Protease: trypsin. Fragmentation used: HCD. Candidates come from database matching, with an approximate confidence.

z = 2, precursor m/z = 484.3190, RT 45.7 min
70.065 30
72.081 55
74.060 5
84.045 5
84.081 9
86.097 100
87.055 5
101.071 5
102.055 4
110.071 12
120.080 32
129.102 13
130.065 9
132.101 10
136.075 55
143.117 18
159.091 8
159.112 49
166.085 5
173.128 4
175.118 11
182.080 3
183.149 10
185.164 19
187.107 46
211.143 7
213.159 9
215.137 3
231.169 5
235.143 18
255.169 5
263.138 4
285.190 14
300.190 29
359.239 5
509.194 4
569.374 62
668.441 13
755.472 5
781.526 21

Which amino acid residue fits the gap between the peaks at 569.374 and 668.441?
That is a gap of 99.067, so it matches valine (V) (residue mass 99.068).

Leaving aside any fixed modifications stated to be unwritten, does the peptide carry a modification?
Modifications to report: none.

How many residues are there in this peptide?
The peptide has 9 residues.

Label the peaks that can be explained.
y1 (175.12); y3 (359.24); y5 (569.37); y5^2+ (285.19); y6 (668.44); y7 (781.53); b2 (187.11); b3 (300.19); a2 (159.11); internal-PL-CO (183.15); internal-VL-CO (185.16); internal-PL (211.14); internal-VL (213.16); immonium P (70.07); immonium V (72.08); immonium L/I (86.10)

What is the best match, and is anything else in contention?
SVLVPLLAR
Confidence: 0.98

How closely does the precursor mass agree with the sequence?
Taking 484.3186 as the calculated m/z, the error equals +0.9 ppm.

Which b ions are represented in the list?
b2 and b3.

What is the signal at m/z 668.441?
m/z: 668.441 | Ion: y6 | Description: the last 6 residues (VPLLAR), charge 1+

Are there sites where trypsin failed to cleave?
Zero missed sites.